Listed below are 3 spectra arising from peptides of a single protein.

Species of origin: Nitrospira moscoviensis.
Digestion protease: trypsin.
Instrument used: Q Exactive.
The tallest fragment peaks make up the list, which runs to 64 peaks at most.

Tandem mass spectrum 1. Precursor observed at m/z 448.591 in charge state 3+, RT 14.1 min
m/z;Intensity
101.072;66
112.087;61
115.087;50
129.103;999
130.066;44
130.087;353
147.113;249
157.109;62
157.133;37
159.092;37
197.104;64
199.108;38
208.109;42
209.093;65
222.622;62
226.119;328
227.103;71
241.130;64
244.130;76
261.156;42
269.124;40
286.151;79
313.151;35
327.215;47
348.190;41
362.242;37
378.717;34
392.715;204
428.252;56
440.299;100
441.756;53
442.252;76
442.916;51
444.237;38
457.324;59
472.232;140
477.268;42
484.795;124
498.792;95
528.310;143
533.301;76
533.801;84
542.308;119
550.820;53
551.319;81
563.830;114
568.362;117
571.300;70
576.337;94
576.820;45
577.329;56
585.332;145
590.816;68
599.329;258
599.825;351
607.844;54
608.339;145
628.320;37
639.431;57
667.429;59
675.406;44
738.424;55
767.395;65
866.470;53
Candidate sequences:
* REWVGRVLSNK	confident, 99%
Peak labels: 112.09 -> imm(R-NH3), 129.10 -> y1-H2O, 130.09 -> y1-NH3, 147.11 -> y1, 159.09 -> imm(W), 244.13 -> y2-NH3, 261.16 -> y2, 269.12 -> b2-NH3, 286.15 -> b2, 348.19 -> y3, 392.72 -> b6²⁺, 428.25 -> y8-NH3²⁺, 442.25 -> b7²⁺, 442.92 -> precursor-NH3³⁺, 444.24 -> a3, 472.23 -> b3, 498.79 -> b8²⁺, 533.30 -> b9-H2O²⁺, 533.80 -> b9-H2O²⁺ M+1, 542.31 -> b9²⁺, 571.30 -> b4, 590.82 -> b10-NH3²⁺, 599.33 -> b10²⁺, 599.83 -> b10²⁺ M+1, 628.32 -> b5, 767.40 -> b6-NH3, 866.47 -> b7-NH3

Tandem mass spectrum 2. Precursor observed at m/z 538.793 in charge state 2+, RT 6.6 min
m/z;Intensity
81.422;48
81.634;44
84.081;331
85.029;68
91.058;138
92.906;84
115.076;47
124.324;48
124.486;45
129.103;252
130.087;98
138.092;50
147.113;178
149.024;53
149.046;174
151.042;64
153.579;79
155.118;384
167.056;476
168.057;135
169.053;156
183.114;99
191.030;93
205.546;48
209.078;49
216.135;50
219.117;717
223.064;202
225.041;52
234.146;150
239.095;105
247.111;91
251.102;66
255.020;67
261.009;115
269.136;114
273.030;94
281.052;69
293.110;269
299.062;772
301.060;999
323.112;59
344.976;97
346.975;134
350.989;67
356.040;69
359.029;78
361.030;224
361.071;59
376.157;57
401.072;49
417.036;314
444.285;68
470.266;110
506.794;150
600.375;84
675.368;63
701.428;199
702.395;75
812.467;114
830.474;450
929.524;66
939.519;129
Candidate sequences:
* M[Oxidation]VETRPLSK	confident, 99%
Peak labels: 84.08 -> imm(K-NH3), 129.10 -> y1-H2O, 130.09 -> y1-NH3, 147.11 -> y1, 183.11 -> b2-CH4SO, 216.14 -> y2-H2O, 219.12 -> a2, 234.15 -> y2, 247.11 -> b2, 376.16 -> b3, 444.29 -> y4, 506.79 -> precursor-CH4SO²⁺, 600.38 -> y5, 701.43 -> y6, 812.47 -> y7-H2O, 830.47 -> y7, 929.52 -> y8

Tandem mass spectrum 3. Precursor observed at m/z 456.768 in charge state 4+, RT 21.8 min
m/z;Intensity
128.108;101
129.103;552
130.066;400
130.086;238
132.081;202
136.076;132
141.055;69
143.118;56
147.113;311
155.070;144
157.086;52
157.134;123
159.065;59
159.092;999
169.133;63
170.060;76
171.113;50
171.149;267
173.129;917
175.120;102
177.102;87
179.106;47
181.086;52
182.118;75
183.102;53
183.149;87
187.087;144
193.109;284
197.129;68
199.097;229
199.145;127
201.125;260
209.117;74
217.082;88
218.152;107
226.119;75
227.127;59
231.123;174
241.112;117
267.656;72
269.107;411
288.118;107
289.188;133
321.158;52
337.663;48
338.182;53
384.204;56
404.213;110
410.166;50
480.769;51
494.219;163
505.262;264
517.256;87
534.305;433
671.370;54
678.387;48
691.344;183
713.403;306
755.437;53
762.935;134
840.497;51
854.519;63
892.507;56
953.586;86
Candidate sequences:
* TVVVAVERSVIHPVYR	confident, 99%
Peak labels: 136.08 -> imm(Y), 173.13 -> a2, 175.12 -> y1, 201.13 -> b2, 267.66 -> y4²⁺, 321.16 -> y2-NH3, 338.18 -> y2, 534.31 -> y4, 671.37 -> y5, 713.40 -> y12²⁺, 762.94 -> y13²⁺, 854.52 -> b8

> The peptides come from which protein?
Small ribosomal subunit protein uS17 (rpsQ, A0A0K2G9L5).

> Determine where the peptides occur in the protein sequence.
REWVGRVLSNK (8-18), TVVVAVERSVIHPVYR (22-37), MVETRPLSK (63-71).

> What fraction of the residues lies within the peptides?
41% of the protein: 36 of 87 residues.